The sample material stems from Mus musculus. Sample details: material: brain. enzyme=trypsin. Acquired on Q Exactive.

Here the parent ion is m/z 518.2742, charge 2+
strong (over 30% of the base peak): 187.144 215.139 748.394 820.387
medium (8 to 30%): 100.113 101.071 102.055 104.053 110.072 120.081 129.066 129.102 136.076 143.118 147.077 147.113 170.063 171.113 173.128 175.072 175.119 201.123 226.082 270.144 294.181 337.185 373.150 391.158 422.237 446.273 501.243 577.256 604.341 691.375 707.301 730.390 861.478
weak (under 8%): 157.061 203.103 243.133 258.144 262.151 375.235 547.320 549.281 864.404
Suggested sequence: SSLGSGTASLR (confidence 99%)
Mods: none
Elemental formula: C41H74N14O17
Monoisotopic mass: 1034.5356 Da
Explained intensity: 39%
Bonds covered: 8 of 10
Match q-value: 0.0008
Species: Mus musculus
Measured neutral mass: 1034.534 Da
Fragment assignments: {"147.077": "a2", "157.061": "b2-H2O", "175.072": "b2", "175.119": "y1", "258.144": "int(SLG)", "270.144": "b3-H2O", "337.185": "y7-H2O 2+", "375.235": "y3", "422.237": "y9-H2O 2+", "446.273": "y4", "547.320": "y5", "604.341": "y6", "691.375": "y7", "730.390": "y8-H2O", "748.394": "y8", "861.478": "y9"}